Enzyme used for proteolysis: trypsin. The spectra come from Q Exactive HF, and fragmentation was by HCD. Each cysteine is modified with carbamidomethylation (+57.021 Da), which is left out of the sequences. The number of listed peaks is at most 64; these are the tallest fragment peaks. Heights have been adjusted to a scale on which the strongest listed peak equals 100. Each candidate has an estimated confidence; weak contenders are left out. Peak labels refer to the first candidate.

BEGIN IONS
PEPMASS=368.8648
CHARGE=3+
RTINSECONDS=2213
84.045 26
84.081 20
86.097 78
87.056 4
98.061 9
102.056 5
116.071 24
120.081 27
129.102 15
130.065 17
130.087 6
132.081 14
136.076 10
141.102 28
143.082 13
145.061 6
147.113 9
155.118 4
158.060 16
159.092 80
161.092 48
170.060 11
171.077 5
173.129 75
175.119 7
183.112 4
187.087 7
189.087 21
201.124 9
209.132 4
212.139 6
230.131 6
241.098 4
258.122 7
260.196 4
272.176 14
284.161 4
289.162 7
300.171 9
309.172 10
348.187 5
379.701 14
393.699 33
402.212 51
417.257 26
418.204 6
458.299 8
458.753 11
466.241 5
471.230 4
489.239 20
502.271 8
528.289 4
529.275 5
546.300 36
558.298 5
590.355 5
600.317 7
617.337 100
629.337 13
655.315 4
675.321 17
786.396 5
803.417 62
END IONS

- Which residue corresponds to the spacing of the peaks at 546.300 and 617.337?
  Gap of 71.037 observed, consistent with residue mass 71.037 for alanine (A).

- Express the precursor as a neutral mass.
  From (m/z − 1.00728) × 3 we get 1103.573 Da.

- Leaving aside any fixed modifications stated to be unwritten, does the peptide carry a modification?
  No, none.

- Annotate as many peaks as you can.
  147.11 = y1 +K | 417.26 = y3 +NR | 209.13 = y3++ | 546.30 = y4 +E | 617.34 = y5 +A | 309.17 = y5++ | 803.42 = y6 +W | 402.21 = y6++ | 458.75 = y7++ +I | 502.27 = y8++ +S | 189.09 = b2 +TS | 129.10 = y1-H2O | 130.09 = y1-NH3 | 528.29 = y4-H2O | 529.28 = y4-NH3 | 600.32 = y5-NH3 | 300.17 = y5-H2O++ | 786.40 = y6-NH3 | 393.70 = y6-NH3++ | 171.08 = b2-H2O | 284.16 = b3-H2O | 471.23 = b8-NH3++ | 161.09 = a2 | 173.13 = SI-CO internal | 183.11 = SI-H2O internal | 201.12 = SI internal | 230.13 = WA-CO internal | 258.12 = WA internal | 84.05 = immonium E-H2O | 84.08 = immonium K-NH3 | 86.10 = immonium L/I | 87.06 = immonium N | 102.06 = immonium E | 159.09 = immonium W

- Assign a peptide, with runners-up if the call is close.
  TSIWAENRK
Confidence: almost certain, 99%

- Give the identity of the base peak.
  You are looking at y5 at m/z 617.337, which corresponds to the last 5 residues (AENRK), charge 1+.

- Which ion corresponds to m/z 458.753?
  m/z 458.753 is labelled y7++, which refers to the last 7 residues (IWAENRK), charge 2+.